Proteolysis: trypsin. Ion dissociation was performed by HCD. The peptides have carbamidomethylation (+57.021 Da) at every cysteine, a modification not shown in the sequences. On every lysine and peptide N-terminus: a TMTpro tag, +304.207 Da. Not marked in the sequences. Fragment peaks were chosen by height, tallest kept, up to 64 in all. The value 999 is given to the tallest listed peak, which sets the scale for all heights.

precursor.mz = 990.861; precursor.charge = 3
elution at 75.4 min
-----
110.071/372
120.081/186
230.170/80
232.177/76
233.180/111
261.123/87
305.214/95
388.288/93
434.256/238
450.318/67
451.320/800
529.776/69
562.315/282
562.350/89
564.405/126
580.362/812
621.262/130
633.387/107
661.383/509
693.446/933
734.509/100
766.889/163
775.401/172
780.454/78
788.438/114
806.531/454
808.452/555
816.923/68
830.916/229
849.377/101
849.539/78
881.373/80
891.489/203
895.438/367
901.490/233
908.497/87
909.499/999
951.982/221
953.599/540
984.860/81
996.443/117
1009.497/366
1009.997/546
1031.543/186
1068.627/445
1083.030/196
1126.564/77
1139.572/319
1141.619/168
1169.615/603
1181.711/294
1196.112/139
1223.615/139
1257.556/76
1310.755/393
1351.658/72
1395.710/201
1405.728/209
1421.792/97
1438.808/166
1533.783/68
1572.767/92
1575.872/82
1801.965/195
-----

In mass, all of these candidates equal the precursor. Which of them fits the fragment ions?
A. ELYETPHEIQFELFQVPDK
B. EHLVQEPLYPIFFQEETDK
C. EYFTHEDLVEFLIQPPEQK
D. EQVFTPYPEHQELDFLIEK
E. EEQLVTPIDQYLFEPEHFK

EQVFTPYPEHQELDFLIEK (D).

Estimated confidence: 0.99
Annotation: 110.07 [immonium H] | 120.08 [immonium F] | 261.12 [int PY] | 305.21 [whole tag] | 434.26 [b1] | 451.32 [y1] | 562.32 [b2] | 562.35 [y2-H2O] | 580.36 [y2] | 621.26 [int PEHQE] | 633.39 [a3] | 661.38 [b3] | 693.45 [y3] | 766.89 [b10 2+] | 780.45 [a4] | 788.44 [y10 2+] | 806.53 [y4] | 808.45 [b4] | 830.92 [b11 2+] | 891.49 [b5-H2O] | 895.44 [b12 2+] | 901.49 [y12 2+] | 909.50 [b5] | 951.98 [b13 2+] | 953.60 [y5] | 984.86 [prec-H2O 3+] | 1009.50 [b14 2+] | 1010.00 [b14 2+ M+1] | 1031.54 [y14 2+] | 1068.63 [y6] | 1083.03 [b15 2+] | 1139.57 [b16 2+] | 1141.62 [a7] | 1169.62 [b7] | 1181.71 [y7] | 1196.11 [b17 2+] | 1310.76 [y8] | 1395.71 [b9] | 1421.79 [y9-NH3] | 1438.81 [y9] | 1575.87 [y10] | 1801.97 [y12]